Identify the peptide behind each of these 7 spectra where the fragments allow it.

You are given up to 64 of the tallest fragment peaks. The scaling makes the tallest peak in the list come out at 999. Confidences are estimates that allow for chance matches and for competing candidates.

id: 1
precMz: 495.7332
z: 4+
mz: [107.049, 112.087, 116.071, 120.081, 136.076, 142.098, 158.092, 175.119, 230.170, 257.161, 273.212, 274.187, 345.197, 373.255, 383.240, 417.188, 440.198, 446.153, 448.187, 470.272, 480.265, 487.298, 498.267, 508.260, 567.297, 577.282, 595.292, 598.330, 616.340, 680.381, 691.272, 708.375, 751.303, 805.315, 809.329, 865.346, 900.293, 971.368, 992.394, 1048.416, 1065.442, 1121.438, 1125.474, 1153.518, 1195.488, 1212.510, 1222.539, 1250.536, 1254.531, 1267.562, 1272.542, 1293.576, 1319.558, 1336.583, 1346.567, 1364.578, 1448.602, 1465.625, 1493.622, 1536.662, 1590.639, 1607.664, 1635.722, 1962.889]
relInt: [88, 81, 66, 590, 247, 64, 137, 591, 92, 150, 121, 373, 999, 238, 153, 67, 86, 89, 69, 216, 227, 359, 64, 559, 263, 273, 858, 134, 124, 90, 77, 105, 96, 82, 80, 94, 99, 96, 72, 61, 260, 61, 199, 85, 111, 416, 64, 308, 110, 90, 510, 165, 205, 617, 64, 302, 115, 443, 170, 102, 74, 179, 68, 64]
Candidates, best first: no confident match

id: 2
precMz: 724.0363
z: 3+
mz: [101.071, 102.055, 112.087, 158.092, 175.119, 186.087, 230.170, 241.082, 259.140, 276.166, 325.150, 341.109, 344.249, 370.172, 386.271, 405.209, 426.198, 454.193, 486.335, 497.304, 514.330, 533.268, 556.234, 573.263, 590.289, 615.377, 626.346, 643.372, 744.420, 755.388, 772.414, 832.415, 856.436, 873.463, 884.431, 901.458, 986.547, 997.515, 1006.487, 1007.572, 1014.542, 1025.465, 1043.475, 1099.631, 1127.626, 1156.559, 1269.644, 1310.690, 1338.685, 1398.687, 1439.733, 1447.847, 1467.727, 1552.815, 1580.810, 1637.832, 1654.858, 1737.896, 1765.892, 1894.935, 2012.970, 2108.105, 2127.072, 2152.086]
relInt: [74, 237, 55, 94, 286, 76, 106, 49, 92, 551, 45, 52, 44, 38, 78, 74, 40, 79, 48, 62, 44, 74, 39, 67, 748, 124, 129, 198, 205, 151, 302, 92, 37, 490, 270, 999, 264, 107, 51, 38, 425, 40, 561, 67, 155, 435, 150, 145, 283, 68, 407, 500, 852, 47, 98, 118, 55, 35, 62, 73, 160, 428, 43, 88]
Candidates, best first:
* [TMT6plex]-RQEEELLN[Ammonia-loss]GGEIGQETR, fair, 70%
Ion assignments: {"immonium Q": 101.071, "immonium E": 102.055, "immonium R-NH3": 112.087, "y1-NH3": 158.092, "y1": 175.119, "internal GQ": 186.087, "intact tag": 230.170, "y2-NH3": 259.140, "y2": 276.166, "internal LN[Ammonia-loss]GG": 325.150, "internal N[Ammonia-loss]GGE": 341.109, "b1": 386.271, "y3": 405.209, "a2": 486.335, "b2-NH3": 497.304, "b2": 514.330, "y4": 533.268, "y5-NH3": 573.263, "y5": 590.289, "a3": 615.377, "b3-NH3": 626.346, "b3": 643.372, "a4": 744.420, "b4-NH3": 755.388, "b4": 772.414, "y7": 832.415, "a5": 873.463, "b5-NH3": 884.431, "b5": 901.458, "a6": 986.547, "b6-NH3": 997.515, "b6": 1014.542, "y10-H2O": 1025.465, "y10": 1043.475, "a7": 1099.631, "b7": 1127.626, "y11": 1156.559, "y12": 1269.644, "a10": 1310.690, "b10": 1338.685, "y13": 1398.687, "a11": 1439.733, "b11": 1467.727, "a12": 1552.815, "b12": 1580.810, "b13": 1637.832, "a14": 1737.896, "b14": 1765.892, "b15": 1894.935}

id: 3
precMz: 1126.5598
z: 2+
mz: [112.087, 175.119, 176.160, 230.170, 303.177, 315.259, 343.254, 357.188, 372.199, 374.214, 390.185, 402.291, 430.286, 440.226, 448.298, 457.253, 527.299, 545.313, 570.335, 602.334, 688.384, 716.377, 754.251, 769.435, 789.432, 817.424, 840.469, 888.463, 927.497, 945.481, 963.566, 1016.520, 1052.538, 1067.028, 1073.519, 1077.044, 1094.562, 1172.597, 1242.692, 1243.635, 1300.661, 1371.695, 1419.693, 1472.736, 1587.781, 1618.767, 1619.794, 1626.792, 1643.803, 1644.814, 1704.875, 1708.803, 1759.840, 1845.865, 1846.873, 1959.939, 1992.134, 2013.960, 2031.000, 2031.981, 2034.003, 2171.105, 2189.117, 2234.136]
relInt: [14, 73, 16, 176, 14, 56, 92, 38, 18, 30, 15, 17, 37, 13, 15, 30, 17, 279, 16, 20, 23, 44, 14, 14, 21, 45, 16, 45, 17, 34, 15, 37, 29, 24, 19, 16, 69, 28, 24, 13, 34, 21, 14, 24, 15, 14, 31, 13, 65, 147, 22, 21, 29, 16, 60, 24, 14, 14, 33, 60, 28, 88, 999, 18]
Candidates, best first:
* [TMT6plex]-LSN[Deamidated]GNTAGATGSSAAQIM[Oxidation]AQR, firm, 99%
Modified residues: a TMT 6/10/11-plex tag on the N-terminus, deamidation on N3 and oxidation on M18; Precursor error: -0.7 ppm; Intensity explained: 45%; Order not shown by the fragments: T10-A14, A15-M18
Ion assignments: {"immonium R-NH3": 112.087, "y1": 175.119, "intact tag": 230.170, "y2": 303.177, "a1": 315.259, "b1": 343.254, "y3-NH3": 357.188, "y3": 374.214, "a2": 402.291, "b2": 430.286, "y4-CH4SO": 457.253, "b3-H2O": 527.299, "b3": 545.313, "y5-CH4SO": 570.335, "b4": 602.334, "a5": 688.384, "b5": 716.377, "y7-CH4SO": 769.435, "a6": 789.432, "b6": 817.424, "y8-CH4SO": 840.469, "b7": 888.463, "y9-CH4SO": 927.497, "b8": 945.481, "b9": 1016.520, "parent-CH4SO^2": 1094.562, "y12-CH4SO": 1172.597, "y13-CH4SO": 1243.635, "y14-CH4SO": 1300.661, "y15-CH4SO": 1371.695, "b14": 1419.693, "y16-CH4SO": 1472.736, "y18-CH4SO": 1643.803, "y20-CH4SO": 1845.865}

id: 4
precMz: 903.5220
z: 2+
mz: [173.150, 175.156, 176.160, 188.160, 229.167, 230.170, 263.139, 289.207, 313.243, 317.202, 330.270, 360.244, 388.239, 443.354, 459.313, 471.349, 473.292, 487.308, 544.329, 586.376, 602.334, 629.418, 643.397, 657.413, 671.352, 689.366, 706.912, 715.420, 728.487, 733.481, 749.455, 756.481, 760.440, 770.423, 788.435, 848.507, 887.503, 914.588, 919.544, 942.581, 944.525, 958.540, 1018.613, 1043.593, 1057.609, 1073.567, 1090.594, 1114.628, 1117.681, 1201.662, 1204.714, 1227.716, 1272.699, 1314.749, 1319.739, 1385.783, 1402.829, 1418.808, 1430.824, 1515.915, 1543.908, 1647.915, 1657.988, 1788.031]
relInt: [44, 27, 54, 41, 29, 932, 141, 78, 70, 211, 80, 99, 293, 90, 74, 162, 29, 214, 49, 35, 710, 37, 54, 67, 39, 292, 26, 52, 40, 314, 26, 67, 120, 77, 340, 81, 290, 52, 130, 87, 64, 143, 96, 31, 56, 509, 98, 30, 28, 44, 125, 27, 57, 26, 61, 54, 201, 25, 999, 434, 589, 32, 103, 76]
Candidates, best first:
* [TMT6plex]-SAVDSVVADK[TMT6plex]LPF, firm, 99%
Modified residues: a TMT 6/10/11-plex tag on the N-terminus and a TMT 6/10/11-plex tag on K10; Precursor error: -2.5 ppm; Intensity explained: 85%; Order not shown by the fragments: P12-F13
Ion assignments: {"intact tag": 230.170, "y2": 263.139, "a1": 289.207, "b1": 317.202, "a2": 360.244, "b2": 388.239, "internal K[TMT6plex]L-CO": 443.354, "a3": 459.313, "internal K[TMT6plex]L": 471.349, "internal DK[TMT6plex]": 473.292, "b3": 487.308, "internal ADK[TMT6plex]": 544.329, "internal DK[TMT6plex]L": 586.376, "b4": 602.334, "internal VADK[TMT6plex]": 643.397, "internal ADK[TMT6plex]L": 657.413, "b5-H2O": 671.352, "b5": 689.366, "b10-H2O^2": 706.912, "y4": 733.481, "a6": 760.440, "b6-H2O": 770.423, "b6": 788.435, "y5": 848.507, "b7": 887.503, "y6": 919.544, "b8": 958.540, "y7": 1018.613, "b9": 1073.567, "y8": 1117.681, "y9": 1204.714, "y10": 1319.739, "a10": 1402.829, "y11": 1418.808, "b10": 1430.824, "a11": 1515.915, "b11": 1543.908}

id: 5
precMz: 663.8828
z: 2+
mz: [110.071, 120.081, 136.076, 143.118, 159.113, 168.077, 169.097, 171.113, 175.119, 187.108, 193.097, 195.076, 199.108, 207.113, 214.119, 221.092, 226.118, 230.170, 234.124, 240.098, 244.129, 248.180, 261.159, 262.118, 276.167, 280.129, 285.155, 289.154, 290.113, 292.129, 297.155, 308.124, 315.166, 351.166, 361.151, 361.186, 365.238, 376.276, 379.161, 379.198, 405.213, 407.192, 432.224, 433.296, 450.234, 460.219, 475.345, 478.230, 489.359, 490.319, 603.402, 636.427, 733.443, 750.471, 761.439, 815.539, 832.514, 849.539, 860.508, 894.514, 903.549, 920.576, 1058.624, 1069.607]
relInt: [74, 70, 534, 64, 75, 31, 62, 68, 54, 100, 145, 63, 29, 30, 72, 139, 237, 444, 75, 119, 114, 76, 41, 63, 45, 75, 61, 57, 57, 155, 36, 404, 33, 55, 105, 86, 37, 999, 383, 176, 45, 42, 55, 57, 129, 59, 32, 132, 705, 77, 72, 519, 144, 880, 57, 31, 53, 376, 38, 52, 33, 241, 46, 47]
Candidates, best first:
* VSGYAVNFIK[TMT6plex], firm, 99%
Modified residues: a TMT 6/10/11-plex tag on K10; Precursor error: -2.7 ppm; Intensity explained: 84%; Organism: Staphylococcus aureus; Order not shown by the fragments: V1-S2
Ion assignments: {"immonium F": 120.081, "immonium Y": 136.076, "internal AV-CO": 143.118, "a2": 159.113, "b2-H2O": 169.097, "internal AV": 171.113, "b2": 187.108, "internal GY-CO": 193.097, "internal VN": 214.119, "internal GY": 221.092, "b3-H2O": 226.118, "intact tag": 230.170, "internal NF-CO": 234.124, "b3": 244.129, "internal FI": 261.159, "internal NF": 262.118, "internal AVN": 285.155, "internal SGY-H2O": 290.113, "internal GYA": 292.129, "internal SGY": 308.124, "internal VNF": 361.186, "y1": 376.276, "internal SGYA": 379.161, "a4": 379.198, "b4": 407.192, "internal AVNF": 432.224, "a5": 450.234, "b5-H2O": 460.219, "b5": 478.230, "y2": 489.359, "y3": 636.427, "y4-NH3": 733.443, "y4": 750.471, "y5-NH3": 832.514, "y5": 849.539, "y6-NH3": 903.549, "y6": 920.576}

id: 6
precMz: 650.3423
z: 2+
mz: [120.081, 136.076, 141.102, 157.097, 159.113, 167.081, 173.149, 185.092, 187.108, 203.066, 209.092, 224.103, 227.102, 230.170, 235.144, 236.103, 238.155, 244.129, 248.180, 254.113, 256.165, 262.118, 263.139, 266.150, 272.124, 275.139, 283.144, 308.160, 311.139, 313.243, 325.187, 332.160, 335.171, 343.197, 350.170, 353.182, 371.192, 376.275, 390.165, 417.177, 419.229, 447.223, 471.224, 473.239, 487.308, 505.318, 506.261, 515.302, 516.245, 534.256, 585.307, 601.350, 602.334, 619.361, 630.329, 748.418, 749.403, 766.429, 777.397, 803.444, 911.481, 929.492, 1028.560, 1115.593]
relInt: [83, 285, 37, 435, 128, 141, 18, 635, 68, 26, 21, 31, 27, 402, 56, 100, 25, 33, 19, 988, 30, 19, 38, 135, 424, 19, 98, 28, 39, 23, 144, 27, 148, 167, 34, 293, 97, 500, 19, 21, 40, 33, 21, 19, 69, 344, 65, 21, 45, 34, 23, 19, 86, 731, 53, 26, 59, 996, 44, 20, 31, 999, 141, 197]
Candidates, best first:
* SPSVYFNEK[TMT6plex], firm, 99%
Modified residues: a TMT 6/10/11-plex tag on K9; Precursor error: -0.7 ppm; Intensity explained: 89%; Organism: Staphylococcus aureus; Order not shown by the fragments: S1-P2
Ion assignments: {"immonium F": 120.081, "immonium Y": 136.076, "a2": 157.097, "internal SV-CO": 159.113, "b2-H2O": 167.081, "b2": 185.092, "internal SV": 187.108, "intact tag": 230.170, "internal VY-CO": 235.144, "a3": 244.129, "b3-H2O": 254.113, "internal FN": 262.118, "internal VY": 263.139, "b3": 272.124, "internal YF-CO": 283.144, "internal YF": 311.139, "internal SVY-H2O": 332.160, "a4": 343.197, "internal SVY": 350.170, "b4-H2O": 353.182, "b4": 371.192, "y1": 376.275, "internal PSVY": 447.223, "y2-H2O": 487.308, "y2": 505.318, "a5": 506.261, "b5-H2O": 516.245, "b5": 534.256, "y3-H2O": 601.350, "y3-NH3": 602.334, "y3": 619.361, "y4-H2O": 748.418, "y4-NH3": 749.403, "y4": 766.429, "y5-H2O": 911.481, "y5": 929.492, "y6": 1028.560, "y7": 1115.593}

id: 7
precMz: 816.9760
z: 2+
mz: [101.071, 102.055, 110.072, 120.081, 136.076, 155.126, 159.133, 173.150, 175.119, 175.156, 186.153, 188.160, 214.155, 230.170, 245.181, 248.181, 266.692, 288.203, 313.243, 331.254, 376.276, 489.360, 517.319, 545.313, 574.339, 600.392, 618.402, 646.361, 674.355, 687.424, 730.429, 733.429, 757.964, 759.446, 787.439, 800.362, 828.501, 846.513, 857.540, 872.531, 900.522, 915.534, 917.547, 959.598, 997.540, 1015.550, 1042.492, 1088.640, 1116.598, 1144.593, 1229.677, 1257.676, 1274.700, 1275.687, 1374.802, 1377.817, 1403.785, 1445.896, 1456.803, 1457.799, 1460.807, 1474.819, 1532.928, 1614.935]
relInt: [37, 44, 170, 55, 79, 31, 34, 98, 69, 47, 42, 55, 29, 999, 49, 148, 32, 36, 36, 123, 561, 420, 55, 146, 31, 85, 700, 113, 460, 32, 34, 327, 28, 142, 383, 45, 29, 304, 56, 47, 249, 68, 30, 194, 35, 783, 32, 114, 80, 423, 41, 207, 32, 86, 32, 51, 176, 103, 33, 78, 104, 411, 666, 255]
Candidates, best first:
* [TMT6plex]-SK[Succinyl]EIIDELK[TMT6plex], good, 90%
Modified residues: a TMT 6/10/11-plex tag on the N-terminus, succinylation on K2 and a TMT 6/10/11-plex tag on K9; Precursor error: -0.8 ppm; Intensity explained: 66%; Organism: Staphylococcus aureus; Order not shown by the fragments: S1-K2
Ion assignments: {"immonium E": 102.055, "intact tag": 230.170, "y1": 376.276, "y2": 489.360, "a2": 517.319, "b2": 545.313, "y3-H2O": 600.392, "y3": 618.402, "a3": 646.361, "b3": 674.355, "y4": 733.429, "a4": 759.446, "b4": 787.439, "y5-H2O": 828.501, "y5": 846.513, "a5": 872.531, "b5": 900.522, "y6": 959.598, "b6-H2O": 997.540, "b6": 1015.550, "y7": 1088.640, "a7": 1116.598, "b7": 1144.593, "a8": 1229.677, "b8": 1257.676}

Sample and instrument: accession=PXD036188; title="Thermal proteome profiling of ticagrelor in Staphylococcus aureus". Sample source (organism): Staphylococcus aureus. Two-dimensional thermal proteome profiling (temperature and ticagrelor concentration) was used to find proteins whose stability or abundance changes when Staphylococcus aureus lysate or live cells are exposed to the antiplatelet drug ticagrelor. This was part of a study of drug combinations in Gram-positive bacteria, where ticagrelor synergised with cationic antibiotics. Protease used: trypsin. The measurements were made on Q Exactive.